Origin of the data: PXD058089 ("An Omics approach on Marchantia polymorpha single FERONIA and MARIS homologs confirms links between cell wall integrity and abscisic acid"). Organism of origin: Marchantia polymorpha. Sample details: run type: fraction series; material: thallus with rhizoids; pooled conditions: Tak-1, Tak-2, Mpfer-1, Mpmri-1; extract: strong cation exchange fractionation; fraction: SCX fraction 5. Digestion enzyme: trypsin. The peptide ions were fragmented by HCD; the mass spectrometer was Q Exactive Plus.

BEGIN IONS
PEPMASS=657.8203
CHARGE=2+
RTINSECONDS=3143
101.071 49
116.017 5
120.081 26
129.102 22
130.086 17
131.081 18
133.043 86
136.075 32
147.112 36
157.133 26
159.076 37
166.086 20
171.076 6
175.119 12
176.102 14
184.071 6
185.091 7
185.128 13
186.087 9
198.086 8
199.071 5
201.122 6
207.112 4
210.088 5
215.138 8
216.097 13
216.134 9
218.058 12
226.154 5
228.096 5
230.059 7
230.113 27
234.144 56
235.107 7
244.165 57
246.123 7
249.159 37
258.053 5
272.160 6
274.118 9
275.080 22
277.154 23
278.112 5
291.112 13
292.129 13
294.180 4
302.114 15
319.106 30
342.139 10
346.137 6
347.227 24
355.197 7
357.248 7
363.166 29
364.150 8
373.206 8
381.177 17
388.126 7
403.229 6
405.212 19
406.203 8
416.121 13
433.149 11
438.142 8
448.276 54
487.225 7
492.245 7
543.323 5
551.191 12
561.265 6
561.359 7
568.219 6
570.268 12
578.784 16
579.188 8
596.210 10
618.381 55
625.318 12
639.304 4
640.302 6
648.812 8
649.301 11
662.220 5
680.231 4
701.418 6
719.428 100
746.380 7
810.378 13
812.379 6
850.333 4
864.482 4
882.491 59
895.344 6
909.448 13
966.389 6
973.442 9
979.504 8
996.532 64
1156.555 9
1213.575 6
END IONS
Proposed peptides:
1) TGC[Carbamidomethyl]NYTGITLSK | high
Theoretical neutral mass: 1313.6286 Da | Bonds covered: 11 of 11 | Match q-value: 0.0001 | Order not fixed by the main ion series: none
Peak identities: y7+ 719.428; imm C(cam) 133.043; y9+ 996.532; y8+ 882.491; y2+ 234.144; y6+ 618.381; y4+ 448.276; b2+ 159.076; y1+ 147.112; imm Y 136.075; b3+ 319.106; y3+ 347.227; y1-H2O+ 129.102; internal C[Carbamidomethyl]N 275.080; a2+ 131.081; y1-NH3+ 130.086; y10++ 578.784; a3+ 291.112; b4-NH3+ 416.121; internal GC[Carbamidomethyl] 218.058; y10-NH3++ 570.268; b4+ 433.149; precursor-NH3++ 649.301; b5+ 596.210; y10+ 1156.555; y2-H2O+ 216.134; precursor-H2O++ 648.812; internal IT 215.138; b5-NH3+ 579.188; y9-NH3+ 979.504; internal TGIT 373.206; internal C[Carbamidomethyl]NY 438.142; y5+ 561.359; internal LS 201.122; internal TGI 272.160; y11+ 1213.575; y7-H2O+ 701.418; a5+ 568.219; internal NY 278.112; b6-NH3+ 680.231; b8-NH3+ 850.333; y8-H2O+ 864.482
Apparently also in the isolation window: SAALYM[Oxidation]M[Oxidation]INAAK [z=2] - b3+ 230.113; y4+ 403.229; y7+ 810.378; y8+ 973.442